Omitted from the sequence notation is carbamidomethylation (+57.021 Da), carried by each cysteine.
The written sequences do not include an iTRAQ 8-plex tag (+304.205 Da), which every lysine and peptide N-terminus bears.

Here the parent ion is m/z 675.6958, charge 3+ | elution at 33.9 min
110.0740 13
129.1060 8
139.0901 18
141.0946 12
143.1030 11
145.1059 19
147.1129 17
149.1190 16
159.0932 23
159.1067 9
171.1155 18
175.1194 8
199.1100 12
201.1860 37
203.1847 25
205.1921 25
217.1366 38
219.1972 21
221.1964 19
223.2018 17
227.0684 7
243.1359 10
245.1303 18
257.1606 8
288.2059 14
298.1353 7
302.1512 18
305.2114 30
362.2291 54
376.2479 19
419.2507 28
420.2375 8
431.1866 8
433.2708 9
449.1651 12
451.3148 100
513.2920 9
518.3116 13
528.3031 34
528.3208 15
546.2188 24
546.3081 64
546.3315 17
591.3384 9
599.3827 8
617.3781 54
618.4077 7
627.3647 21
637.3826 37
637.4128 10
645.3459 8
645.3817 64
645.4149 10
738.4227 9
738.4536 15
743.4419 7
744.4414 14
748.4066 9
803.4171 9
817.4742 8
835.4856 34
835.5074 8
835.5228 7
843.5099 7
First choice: GPSVPFGEDPTWK
Estimated probability: 0.99
Modified residues: only the fixed ones
Chemical formula: C80[13C]14H141N21[15N]2O26
Theoretical neutral mass: 2024.0829 Da
Precursor error: -8.5 ppm
Matched intensity: 41%
Bond coverage: 7 of 12
Protein: Aminopeptidase N (ANPEP, P79171)
Observed mass: 2024.066 Da
Order not shown by the fragments: P2-S3, P5-D9
Matched peaks: 159.0932 W immonium; 305.2114 cleaved tag; 362.2291 b1; 431.1866 internal-PFGE; 449.1651 internal-FGED; 451.3148 y1; 518.3116 a3; 528.3031 b3-H2O; 546.2188 internal-PFGED; 546.3081 b3; 627.3647 b4-H2O; 637.3826 y2; 645.3817 b4; 738.4536 y3; 817.4742 y4-H2O; 835.5074 y4

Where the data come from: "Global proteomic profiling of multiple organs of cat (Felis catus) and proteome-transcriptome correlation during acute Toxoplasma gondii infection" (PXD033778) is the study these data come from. The biological material was derived from Felis catus. Conditions of this sample: time: 7 days post-infection. The enzyme used for digestion was trypsin. Acquisition was done on TripleTOF 5600.